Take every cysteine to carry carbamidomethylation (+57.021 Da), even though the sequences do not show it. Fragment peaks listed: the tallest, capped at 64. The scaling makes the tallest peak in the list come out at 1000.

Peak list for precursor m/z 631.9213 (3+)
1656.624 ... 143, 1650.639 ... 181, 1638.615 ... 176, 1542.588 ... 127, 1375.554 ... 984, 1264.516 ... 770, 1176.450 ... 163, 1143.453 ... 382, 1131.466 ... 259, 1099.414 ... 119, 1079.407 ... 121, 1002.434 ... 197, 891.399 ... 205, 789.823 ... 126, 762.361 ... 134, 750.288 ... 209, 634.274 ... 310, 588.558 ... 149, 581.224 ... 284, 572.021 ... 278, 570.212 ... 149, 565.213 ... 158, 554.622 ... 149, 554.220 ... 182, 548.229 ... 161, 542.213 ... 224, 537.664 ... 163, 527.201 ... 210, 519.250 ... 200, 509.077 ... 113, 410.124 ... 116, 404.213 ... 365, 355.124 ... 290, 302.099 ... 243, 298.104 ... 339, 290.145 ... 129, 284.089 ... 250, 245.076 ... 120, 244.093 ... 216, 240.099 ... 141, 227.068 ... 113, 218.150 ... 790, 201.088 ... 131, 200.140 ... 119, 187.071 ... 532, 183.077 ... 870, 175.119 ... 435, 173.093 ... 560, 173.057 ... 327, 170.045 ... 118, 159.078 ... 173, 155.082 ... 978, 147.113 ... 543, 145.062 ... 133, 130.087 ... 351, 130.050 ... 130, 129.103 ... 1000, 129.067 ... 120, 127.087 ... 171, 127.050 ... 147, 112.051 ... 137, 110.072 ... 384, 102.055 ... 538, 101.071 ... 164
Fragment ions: y1 +K at 147.113, y2 +A at 218.150, y4 +GE at 404.213, y5 +D at 519.250, y6 +D at 634.274, y7 +K at 762.361, y8 +E at 891.399, y11 +DEE at 1264.516, y14²⁺ +GEQ at 789.823, b2 +EA at 201.088, y1-H2O at 129.103, y1-NH3 at 130.087, y2-H2O at 200.140, y9-H2O at 1002.434, y10-H2O at 1131.466, y12-NH3 at 1375.554, b2-H2O at 183.077, b3-H2O at 298.104, b4-H2O at 355.124, a1 at 102.055, a2 at 173.093, internal-DG-CO at 145.062, internal-AD-CO at 159.078, internal-DG at 173.057, internal-AD at 187.071, internal-DE-H2O at 227.068, internal-QD at 244.093, internal-DE at 245.076, internal-DGE-H2O at 284.089, internal-DGE at 302.099, Imm-Q at 101.071
Possible sequences:
* EADGEQDEEEKDDGEAK [almost certain]
Modified residues: none
Molecular formula: C73H112N20O39
Mass error: +1.3 ppm
Matched intensity: 62%
Bond coverage: 10 of 16
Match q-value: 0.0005
Measured neutral mass: 1892.742 Da
Order taken from the database: E1-A2, G4-Q6, D7-E9, G14-E15

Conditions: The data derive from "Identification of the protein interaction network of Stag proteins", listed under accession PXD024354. The sample was taken from Homo sapiens. Sample conditions: strain: HCT116 RAD21-mAID-mClover OsTIR1; material: chromatin-bound protein immunoprecipitate. Peptides were produced with trypsin as the protease. The instrument used was Q Exactive. Where isotope peaks gave a fragment's charge, it was converted to its singly charged m/z.